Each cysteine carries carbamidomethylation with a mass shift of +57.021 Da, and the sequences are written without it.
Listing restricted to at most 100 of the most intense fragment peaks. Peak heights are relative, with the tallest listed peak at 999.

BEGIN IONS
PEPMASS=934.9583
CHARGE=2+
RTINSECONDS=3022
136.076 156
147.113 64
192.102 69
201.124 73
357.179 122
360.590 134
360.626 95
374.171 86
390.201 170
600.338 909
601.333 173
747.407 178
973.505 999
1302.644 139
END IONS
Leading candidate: YTNSTTDLPEFPINEK
Match confidence: 0.90
Modifications: none
Elemental formula: C83H125N19O30
Calculated mass: 1867.8840 Da
Precursor error: +9.7 ppm
Explained intensity: 80%
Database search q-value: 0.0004
From protein: Elongin-C (tceb1, Q54Q05)
Protein positions: 80-95
Protein's organism: Dictyostelium discoideum
Order not fixed by the main ion series: Y1-L8, P9-E10, P12-I13, N14-E15
Peak assignments:
* 147.113 = y1
* 390.201 = y3
* 600.338 = y5
* 747.407 = y6
* 973.505 = y8
* 357.179 = int INE
* 374.171 = int PEF
* 136.076 = immonium Y

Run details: The sample was obtained from Dictyostelium discoideum. Digestion of the proteins employed trypsin. How were the spectra acquired? On Q Exactive, using HCD.